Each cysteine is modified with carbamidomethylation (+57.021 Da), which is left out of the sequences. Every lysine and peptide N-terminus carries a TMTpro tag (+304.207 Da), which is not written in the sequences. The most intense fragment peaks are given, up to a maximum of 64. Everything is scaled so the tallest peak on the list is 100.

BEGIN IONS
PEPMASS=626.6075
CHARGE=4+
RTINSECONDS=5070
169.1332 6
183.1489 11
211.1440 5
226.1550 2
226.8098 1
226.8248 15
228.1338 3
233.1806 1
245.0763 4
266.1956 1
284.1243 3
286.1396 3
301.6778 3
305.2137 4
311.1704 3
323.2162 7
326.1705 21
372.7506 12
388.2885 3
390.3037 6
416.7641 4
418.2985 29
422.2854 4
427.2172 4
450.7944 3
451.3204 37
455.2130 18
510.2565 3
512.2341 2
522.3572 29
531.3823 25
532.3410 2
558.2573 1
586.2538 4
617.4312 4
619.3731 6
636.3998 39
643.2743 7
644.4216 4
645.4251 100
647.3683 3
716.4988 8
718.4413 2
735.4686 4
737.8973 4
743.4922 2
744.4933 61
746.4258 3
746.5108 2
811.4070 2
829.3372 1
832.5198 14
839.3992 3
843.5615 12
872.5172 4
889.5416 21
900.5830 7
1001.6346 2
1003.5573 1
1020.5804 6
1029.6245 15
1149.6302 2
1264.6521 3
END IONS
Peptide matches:
  IINVVGEPIDEMGPVNAK - 99%
Elemental formula: C99[13C]14H189N23[15N]4O33S
Theoretical neutral mass: 2502.4013 Da
Cleavages seen: 16 of 17
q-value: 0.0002
From protein: ATP synthase subunit beta (atpD, Q6MGM7)
Protein's organism: Bdellovibrio bacteriovorus
Measured neutral mass: 2502.401 Da
Residues the ladder does not order: P8-I9
Peak labels: 183.1489 [internal PI-CO] | 211.1440 [internal PI] | 228.1338 [internal IN] | 245.0763 [internal DE] | 284.1243 [internal GEP] | 286.1396 [internal VGE] | 305.2137 [tag ion] | 311.1704 [internal PVN] | 326.1705 [internal PID] | 390.3037 [a(1)+] | 416.7641 [y(5)++] | 418.2985 [b(1)+] | 451.3204 [y(1)+] | 455.2130 [internal EPID] | 522.3572 [y(2)+] | 531.3823 [b(2)+] | 586.2538 [internal PIDEM] | 617.4312 [a(3)+] | 619.3731 [y(3)-NH3+] | 636.3998 [y(3)+] | 643.2743 [internal PIDEMG] | 645.4251 [b(3)+] | 716.4988 [a(4)+] | 718.4413 [y(4)-NH3+] | 735.4686 [y(4)+] | 737.8973 [y(11)++] | 744.4933 [b(4)+] | 832.5198 [y(5)+] | 843.5615 [b(5)+] | 872.5172 [y(6)-NH3+] | 889.5416 [y(6)+] | 900.5830 [b(6)+] | 1001.6346 [a(7)+] | 1003.5573 [y(7)-NH3+] | 1020.5804 [y(7)+] | 1029.6245 [b(7)+] | 1149.6302 [y(8)+] | 1264.6521 [y(9)+]

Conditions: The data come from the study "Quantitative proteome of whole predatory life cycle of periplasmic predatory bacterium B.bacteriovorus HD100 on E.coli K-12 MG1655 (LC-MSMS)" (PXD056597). The sample is from Bdellovibrio bacteriovorus HD100. The sample: strain: HD100 and K-12 MG1655; material: cell pellet; genotype: wild type; medium: Ca/HEPES buffer. The protease used was trypsin. Spectrometer: Orbitrap Fusion Lumos.